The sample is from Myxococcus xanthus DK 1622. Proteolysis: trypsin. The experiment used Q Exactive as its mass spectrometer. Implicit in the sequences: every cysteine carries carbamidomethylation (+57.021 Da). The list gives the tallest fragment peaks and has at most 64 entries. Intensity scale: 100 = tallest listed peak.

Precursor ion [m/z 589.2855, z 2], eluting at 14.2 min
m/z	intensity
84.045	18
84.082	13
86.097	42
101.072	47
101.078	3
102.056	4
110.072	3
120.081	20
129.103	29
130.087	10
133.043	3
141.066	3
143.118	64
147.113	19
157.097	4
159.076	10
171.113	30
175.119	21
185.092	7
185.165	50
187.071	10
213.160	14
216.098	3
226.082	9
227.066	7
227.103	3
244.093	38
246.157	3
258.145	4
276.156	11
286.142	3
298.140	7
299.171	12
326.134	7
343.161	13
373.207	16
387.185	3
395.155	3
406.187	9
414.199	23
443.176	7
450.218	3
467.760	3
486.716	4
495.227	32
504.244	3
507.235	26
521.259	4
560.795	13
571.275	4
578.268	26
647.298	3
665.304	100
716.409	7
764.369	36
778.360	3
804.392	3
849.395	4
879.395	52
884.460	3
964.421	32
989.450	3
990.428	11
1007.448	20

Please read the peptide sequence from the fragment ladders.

Precursor m/z 589.2855 at 2+ works out to 1176.556 Da neutral mass.

The y ladder begins at 19.018 (water plus a proton) and is read from the C-terminus:
y1 175.119: +156.101 = R
y2 246.157: +71.038 = A
y3 406.187: +160.030 = C(+57.02)
y4 507.235: +101.048 = T
y5 578.268: +71.033 = A
y6 665.304: +87.036 = S
y7 764.369: +99.065 = V
y8 879.395: +115.026 = D
Subtracting the last y ion from MH+: 298.17 = a gap, left open

b series from the N-terminal end, starting value H+ (1.007):
b2 171.113: +170.106 = a gap, perhaps A + V, or G + L/I
b3 299.171: +128.058 = Q
b4 414.199: +115.028 = D

Combined: <gap 170.106>QDVSATCAR. These steps give only the mass of each gap.

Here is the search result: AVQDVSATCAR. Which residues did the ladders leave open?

AV accounts for the 170.106 gap (calc. 170.106).
The peptide's calculated mass is 1176.556 Da.

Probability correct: 99%
Marked peaks: 175.119 is y1 | 246.157 is y2 | 406.187 is y3 | 507.235 is y4 | 578.268 is y5 | 665.304 is y6 | 764.369 is y7 | 879.395 is y8 | 171.113 is b2 | 299.171 is b3 | 414.199 is b4 | 647.298 is y6-18 | 989.450 is y9-18 | 990.428 is y9-17 | 495.227 is y9-18^2+ | 143.118 is a2 | 141.066 is int. SA-18 | 159.076 is int. SA | 216.098 is int. QD-28 | 244.093 is int. QD | 258.145 is int. VSA | 343.161 is int. VQD | 84.045 is imm Q-17 | 101.072 is imm Q | 133.043 is imm C(cam)